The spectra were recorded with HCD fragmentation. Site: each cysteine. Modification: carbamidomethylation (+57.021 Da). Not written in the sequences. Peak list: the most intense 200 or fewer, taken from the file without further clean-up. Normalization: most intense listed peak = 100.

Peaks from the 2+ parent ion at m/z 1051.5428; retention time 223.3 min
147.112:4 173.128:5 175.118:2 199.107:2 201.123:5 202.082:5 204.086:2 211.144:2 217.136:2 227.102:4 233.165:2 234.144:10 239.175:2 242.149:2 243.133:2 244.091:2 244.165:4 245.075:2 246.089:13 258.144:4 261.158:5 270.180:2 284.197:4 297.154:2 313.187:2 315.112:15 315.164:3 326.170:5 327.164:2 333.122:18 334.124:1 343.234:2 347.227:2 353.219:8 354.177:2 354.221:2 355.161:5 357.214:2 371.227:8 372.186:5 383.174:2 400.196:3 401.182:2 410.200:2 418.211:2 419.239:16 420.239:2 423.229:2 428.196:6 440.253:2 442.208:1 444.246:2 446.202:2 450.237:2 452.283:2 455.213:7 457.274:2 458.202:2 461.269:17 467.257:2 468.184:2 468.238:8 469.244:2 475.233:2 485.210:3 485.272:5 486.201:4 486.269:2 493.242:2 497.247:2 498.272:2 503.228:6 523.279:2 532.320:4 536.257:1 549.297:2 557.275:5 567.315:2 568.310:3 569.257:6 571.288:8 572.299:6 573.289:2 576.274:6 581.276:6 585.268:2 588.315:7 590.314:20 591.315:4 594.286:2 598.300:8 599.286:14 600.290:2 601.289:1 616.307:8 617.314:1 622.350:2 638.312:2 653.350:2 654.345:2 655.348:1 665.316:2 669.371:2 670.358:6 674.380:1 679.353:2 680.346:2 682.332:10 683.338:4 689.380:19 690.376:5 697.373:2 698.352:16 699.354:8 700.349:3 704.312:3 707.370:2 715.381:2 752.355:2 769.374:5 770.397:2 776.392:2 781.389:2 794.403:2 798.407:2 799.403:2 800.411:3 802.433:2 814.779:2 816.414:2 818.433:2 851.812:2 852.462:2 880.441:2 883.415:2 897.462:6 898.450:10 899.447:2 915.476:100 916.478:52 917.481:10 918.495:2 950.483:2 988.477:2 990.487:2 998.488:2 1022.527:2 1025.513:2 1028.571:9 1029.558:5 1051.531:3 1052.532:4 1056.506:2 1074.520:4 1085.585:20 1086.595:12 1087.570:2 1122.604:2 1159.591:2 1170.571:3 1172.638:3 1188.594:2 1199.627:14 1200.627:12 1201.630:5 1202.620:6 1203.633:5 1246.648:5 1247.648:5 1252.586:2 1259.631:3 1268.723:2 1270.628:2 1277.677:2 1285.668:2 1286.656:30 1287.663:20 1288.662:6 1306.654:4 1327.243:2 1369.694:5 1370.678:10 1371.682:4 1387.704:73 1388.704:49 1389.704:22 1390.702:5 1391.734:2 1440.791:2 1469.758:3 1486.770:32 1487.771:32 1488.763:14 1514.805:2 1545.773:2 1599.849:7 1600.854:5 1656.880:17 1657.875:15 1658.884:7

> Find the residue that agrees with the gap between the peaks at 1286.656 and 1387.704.
Peak-to-peak difference 101.048; matches threonine (T), residue mass 101.048.

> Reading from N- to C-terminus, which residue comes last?
Residue: lysine (K).

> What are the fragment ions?
y8+ (915.476); y13+ (1387.704); y8+ M+1 (916.478); y13+ M+1 (1388.704); y14+ (1486.770); y14+ M+1 (1487.771); y12+ (1286.656); y13+ M+2 (1389.704); y10+ (1085.585); y5+ (590.314); y12+ M+1 (1287.663); y6+ (689.380); b3+ (333.122); y16+ (1656.880); y4+ (461.269); b7-NH3+ (698.352); b3-H2O+ (315.112); y16+ M+1 (1657.875); b6-NH3+ (599.286); y11+ (1199.627); y14+ M+2 (1488.763); b2+ (246.089); y10+ M+1 (1086.595); y11+ M+1 (1200.627); y13-NH3+ (1370.678); y2+ (234.144); y8-NH3+ (898.450); y8+ M+2 (917.481); y9+ (1028.571); b7-NH3+ M+1 (699.354); b6-H2O+ (598.300); int. SLGL (371.227); b6+ (616.307); y16+ M+2 (1658.884); int. PEVE (455.213); a6+ (588.315); y15+ (1599.849); b4-H2O+ (428.196); y5-H2O+ (572.299); int. PEVEN (569.257); y12+ M+2 (1288.662); y8-H2O+ (897.462); b5+ (503.228); int. PEV (326.170); int. NSLG (372.186); y15+ M+1 (1600.854); y13-H2O+ (1369.694); y11+ M+2 (1201.630); y13+ M+3 (1390.702); int. SL (201.123); int. SL-CO (173.128); int. NS (202.082); b11+ (1074.520); y13-NH3+ M+1 (1371.682); int. SLG (258.144); b5-NH3+ (486.201); y1+ (147.112); y5+ M+1 (591.315); int. PE (227.102); int. LGL (284.197); b5-H2O+ (485.210); y7-H2O+ (800.411); int. NSL (315.164); b12-NH3+ (1170.571); y14-NH3+ (1469.758); b6-NH3+ M+1 (600.290); int. NSL-H2O (297.154); b8-NH3+ (799.403); y3+ (347.227); b8+ (816.414); b7+ (715.381); y8-NH3+ M+1 (899.447); a4+ (418.211); b7-H2O+ (697.373); y7+ (818.433); a5+ (475.233); b8-H2O+ (798.407); int. LP (211.144); int. GLV (270.180); int. EN (244.091); y5-NH3+ (573.289); b4+ (446.202); int. PE-CO (199.107); y4-NH3+ (444.246); b11-H2O+ (1056.506); b3+ M+1 (334.124); b6+ M+1 (617.314); b6-NH3+ M+2 (601.289)

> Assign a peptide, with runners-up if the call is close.
1) MNSLGLVTSNGLPEVENLSK (prob. 0.98)

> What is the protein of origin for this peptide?
Retinoblastoma-associated protein (RB1, P06400), residues 300 to 319.